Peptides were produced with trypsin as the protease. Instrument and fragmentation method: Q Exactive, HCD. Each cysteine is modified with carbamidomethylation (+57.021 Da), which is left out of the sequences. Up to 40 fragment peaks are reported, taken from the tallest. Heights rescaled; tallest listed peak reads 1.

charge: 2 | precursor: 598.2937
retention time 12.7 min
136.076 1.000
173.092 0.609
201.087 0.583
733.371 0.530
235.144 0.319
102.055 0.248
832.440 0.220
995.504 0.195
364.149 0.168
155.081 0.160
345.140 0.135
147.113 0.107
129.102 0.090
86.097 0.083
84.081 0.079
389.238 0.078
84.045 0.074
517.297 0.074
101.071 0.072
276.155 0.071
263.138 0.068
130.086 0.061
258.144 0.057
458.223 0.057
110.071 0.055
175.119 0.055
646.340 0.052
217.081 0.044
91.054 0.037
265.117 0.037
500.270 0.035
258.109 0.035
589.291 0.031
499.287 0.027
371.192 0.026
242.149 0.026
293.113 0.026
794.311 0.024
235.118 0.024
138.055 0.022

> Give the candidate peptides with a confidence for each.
{"AEYVSEQLEK": "99%"}

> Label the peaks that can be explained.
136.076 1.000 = immonium Y
173.092 0.609 = a2
201.087 0.583 = b2
733.371 0.530 = y6
235.144 0.319 = int. YV-CO
102.055 0.248 = immonium E
832.440 0.220 = y7
995.504 0.195 = y8
364.149 0.168 = b3
155.081 0.160 = unknown
345.140 0.135 = int. SEQ
147.113 0.107 = y1
129.102 0.090 = y1-H2O
86.097 0.083 = immonium L/I
84.081 0.079 = immonium K-NH3
389.238 0.078 = y3
84.045 0.074 = immonium E-H2O
517.297 0.074 = y4
101.071 0.072 = immonium Q
276.155 0.071 = y2
263.138 0.068 = int. YV
130.086 0.061 = y1-NH3
258.144 0.057 = y2-H2O
458.223 0.057 = int. SEQL
110.071 0.055 = unknown
175.119 0.055 = unknown
646.340 0.052 = y5
217.081 0.044 = int. SE
91.054 0.037 = unknown
265.117 0.037 = int. EY-CO
500.270 0.035 = y4-NH3
258.109 0.035 = int. EQ
589.291 0.031 = precursor-H2O 2+
499.287 0.027 = y4-H2O
371.192 0.026 = int. EQL
242.149 0.026 = int. QL
293.113 0.026 = int. EY
794.311 0.024 = unknown
235.118 0.024 = unknown
138.055 0.022 = unknown

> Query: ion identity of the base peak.
m/z 136.076 is identified as immonium Y, representing the immonium ion of tyrosine.